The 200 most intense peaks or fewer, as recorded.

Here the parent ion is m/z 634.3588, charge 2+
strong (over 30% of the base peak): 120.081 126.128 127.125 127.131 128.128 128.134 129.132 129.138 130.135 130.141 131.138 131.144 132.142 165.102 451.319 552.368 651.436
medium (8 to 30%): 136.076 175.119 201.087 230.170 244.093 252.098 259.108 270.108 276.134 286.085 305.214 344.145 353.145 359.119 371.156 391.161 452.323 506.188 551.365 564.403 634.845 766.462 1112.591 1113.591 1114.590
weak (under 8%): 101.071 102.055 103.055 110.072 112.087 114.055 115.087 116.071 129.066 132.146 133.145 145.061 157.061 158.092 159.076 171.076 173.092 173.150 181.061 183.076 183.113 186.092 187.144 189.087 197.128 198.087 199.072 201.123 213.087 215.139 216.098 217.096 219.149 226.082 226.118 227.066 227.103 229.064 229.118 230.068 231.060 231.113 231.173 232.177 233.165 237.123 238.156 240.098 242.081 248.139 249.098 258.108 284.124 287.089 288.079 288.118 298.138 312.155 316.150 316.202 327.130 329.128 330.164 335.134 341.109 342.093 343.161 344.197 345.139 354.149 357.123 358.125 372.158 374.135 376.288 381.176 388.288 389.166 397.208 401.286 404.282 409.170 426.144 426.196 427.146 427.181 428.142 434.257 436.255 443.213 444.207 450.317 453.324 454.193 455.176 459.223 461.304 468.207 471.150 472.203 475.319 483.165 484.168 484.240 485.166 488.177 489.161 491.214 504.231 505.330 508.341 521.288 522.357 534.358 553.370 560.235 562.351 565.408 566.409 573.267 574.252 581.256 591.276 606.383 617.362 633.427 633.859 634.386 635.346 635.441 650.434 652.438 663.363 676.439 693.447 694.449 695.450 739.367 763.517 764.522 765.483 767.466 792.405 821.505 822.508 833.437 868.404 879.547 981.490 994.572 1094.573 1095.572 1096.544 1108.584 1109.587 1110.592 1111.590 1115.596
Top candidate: (+42.01)-ASSTIDVTK(+304.21) [confident]
Molecular formula: C48[13C]7H95N11[15N]2O20
Theoretical neutral mass: 1266.6992 Da
Precursor error: +3.0 ppm
Bond coverage: 8 of 8
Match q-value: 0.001
Taxon: Arabidopsis thaliana
Order taken from the database: none
Identified fragments:
114.055,b1
126.128,reporter ion
127.125,reporter ion
127.131,reporter ion
128.128,reporter ion
128.134,reporter ion
129.132,reporter ion
129.138,reporter ion
130.135,reporter ion
130.141,reporter ion
131.138,reporter ion
131.144,reporter ion
132.142,reporter ion
132.146,reporter ion
133.145,reporter ion
173.092,a2
183.076,b2-18
201.087,b2
270.108,b3-18
288.118,b3
298.138,internal DVT-18
305.214,whole tag
312.155,internal TID-18
316.150,internal DVT
330.164,internal TID
371.156,b4-18
372.158,b4-18+i
389.166,b4
451.319,y1
452.323,y1+i
453.324,y1+2i
484.240,b5-18
534.358,y2-18
552.368,y2
553.370,y2+i
633.427,y3-18
651.436,y3
652.438,y3+i
766.462,y4
767.466,y4+i
879.547,y5

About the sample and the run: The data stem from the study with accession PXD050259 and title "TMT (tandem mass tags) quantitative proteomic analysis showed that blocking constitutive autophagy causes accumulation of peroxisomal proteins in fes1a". Organism(s): Arabidopsis thaliana. Experimental condition: material: seedlings; medium: MS solid medium. The protein sample was treated with trypsin for digestion. Setup: Q Exactive HF, HCD.